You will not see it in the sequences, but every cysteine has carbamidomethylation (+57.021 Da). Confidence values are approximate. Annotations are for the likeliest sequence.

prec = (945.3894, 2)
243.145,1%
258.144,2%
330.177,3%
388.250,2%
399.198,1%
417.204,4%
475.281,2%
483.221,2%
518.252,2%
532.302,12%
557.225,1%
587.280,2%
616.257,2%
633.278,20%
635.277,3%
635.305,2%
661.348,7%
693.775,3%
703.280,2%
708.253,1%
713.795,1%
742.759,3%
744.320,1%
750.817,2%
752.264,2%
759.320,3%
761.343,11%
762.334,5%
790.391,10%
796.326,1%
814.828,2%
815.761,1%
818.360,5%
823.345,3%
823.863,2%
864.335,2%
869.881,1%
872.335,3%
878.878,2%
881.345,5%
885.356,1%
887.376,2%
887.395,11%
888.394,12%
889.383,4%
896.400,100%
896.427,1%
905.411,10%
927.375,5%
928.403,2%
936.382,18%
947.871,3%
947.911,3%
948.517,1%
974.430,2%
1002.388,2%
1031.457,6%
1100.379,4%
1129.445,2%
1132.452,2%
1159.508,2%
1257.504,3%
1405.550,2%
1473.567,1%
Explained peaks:
243.145 → b2
258.144 → y2-NH3
330.177 → b3
388.250 → y3
399.198 → b4-H2O
417.204 → b4
475.281 → y4
518.252 → b5
532.302 → y5
616.257 → b6-NH3
633.278 → b6
661.348 → y6
708.253 → b13^2
742.759 → b14-H2O^2
744.320 → b7-NH3
759.320 → b15-H3PO4^2
761.343 → b7
790.391 → y7
818.360 → b8
823.345 → b16-H3PO4^2
872.335 → b16^2
881.345 → y16^2
887.376 → b9-H3PO4
887.395 → y8-H2O
888.394 → y8-NH3
896.400 → precursor-H3PO4^2
905.411 → y8
936.382 → precursor-H2O^2
974.430 → y9-H3PO4
1031.457 → y10-H3PO4
1100.379 → b10
1129.445 → y10
1159.508 → y11-H3PO4
1257.504 → y11
1473.567 → y13
ID: KNSSTDQGS[Phospho]DEEGSLQK
Posterior probability: 99%
Modified residues: phosphorylation on S9
Error: -2.4 ppm
Explained intensity: 81%
Cleavages seen: 15 of 16
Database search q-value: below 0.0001
Taxon: Homo sapiens
Precursor neutral mass: 1888.764 Da
Order taken from the database: L15-Q16

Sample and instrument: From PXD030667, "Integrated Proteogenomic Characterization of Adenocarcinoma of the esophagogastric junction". Sampled organism(s): Homo sapiens. The peptides result from digestion with trypsin. Run on autoflex.